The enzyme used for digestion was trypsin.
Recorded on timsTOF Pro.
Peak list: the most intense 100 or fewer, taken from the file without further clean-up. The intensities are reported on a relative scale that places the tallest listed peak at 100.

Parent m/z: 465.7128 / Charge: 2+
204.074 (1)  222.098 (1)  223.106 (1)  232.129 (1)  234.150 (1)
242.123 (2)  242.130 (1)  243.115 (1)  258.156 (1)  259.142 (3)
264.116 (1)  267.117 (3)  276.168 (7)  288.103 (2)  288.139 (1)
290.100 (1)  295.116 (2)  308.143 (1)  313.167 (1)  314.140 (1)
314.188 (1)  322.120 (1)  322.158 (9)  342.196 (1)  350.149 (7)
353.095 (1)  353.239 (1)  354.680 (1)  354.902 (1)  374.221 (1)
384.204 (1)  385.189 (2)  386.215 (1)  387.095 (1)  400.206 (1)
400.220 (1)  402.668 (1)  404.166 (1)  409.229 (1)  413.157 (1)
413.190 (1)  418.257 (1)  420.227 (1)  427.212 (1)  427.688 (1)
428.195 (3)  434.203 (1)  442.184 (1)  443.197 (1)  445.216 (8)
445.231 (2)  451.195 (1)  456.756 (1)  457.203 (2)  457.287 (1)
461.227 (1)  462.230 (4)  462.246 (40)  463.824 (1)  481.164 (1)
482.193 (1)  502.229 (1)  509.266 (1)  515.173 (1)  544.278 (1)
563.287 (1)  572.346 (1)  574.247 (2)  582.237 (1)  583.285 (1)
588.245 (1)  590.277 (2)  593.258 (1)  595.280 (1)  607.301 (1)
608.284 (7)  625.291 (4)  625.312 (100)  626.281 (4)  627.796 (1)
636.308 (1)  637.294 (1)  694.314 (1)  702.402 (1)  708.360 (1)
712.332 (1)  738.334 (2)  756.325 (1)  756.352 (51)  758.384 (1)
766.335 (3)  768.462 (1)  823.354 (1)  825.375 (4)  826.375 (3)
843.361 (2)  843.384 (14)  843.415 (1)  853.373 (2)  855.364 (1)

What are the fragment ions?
{"276.168": "y(2)", "462.246": "y(3)", "625.312": "y(4)", "756.352": "y(5)", "843.384": "y(6)", "258.156": "y(2)-H2O", "259.142": "y(2)-NH3", "445.216": "y(3)-NH3", "607.301": "y(4)-H2O", "608.284": "y(4)-NH3", "825.375": "y(6)-H2O", "413.190": "y(6)-H2O 2+", "288.103": "b(3)-H2O", "457.203": "parent-NH3 2+", "322.158": "int(YW-CO)", "350.149": "int(YW)", "582.237": "int(MYWT)", "826.375": "y(6)-H2O isotope"}

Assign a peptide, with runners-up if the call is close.
SSMYWTR (confidence 99%)

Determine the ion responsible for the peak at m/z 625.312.
That peak, m/z 625.312, is y(4): the last 4 residues (YWTR), charge 1+.

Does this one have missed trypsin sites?
No missed cleavages.

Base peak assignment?
m/z 625.312 represents y(4), namely the last 4 residues (YWTR), charge 1+.